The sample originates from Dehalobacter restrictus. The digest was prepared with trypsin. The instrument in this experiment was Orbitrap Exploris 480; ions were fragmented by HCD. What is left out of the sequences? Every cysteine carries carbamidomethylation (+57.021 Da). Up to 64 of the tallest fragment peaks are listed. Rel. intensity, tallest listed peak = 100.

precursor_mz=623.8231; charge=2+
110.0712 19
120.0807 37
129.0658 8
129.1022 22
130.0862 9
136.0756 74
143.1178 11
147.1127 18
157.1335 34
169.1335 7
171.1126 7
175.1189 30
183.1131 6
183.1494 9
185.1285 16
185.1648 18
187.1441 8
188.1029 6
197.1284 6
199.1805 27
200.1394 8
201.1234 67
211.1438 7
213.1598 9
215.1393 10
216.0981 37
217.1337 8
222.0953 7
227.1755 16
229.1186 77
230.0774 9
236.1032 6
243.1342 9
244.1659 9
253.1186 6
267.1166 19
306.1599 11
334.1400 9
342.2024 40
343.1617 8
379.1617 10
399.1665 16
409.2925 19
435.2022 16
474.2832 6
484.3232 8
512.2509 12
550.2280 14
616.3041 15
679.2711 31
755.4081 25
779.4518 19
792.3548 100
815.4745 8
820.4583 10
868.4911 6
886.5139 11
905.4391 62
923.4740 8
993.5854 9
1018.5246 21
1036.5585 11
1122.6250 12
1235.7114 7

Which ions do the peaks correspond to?
175.1189 is y1; 201.1234 is a2; 229.1186 is b2; 306.1599 is y2; 342.2024 is b3; 435.2022 is y3; 550.2280 is y4; 679.2711 is y5; 792.3548 is y6; 905.4391 is y7; 923.4740 is b8-H2O; 1018.5246 is y8

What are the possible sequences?
#1 DLLILEDEMR: 0.99
Likely co-fragmented peptide: MYDNILETIGHTPLVR/3 at m/z 624.66, with 484.3232 is y4; 779.4518 is y7; 993.5854 is y9; 1122.6250 is y10; 1235.7114 is y11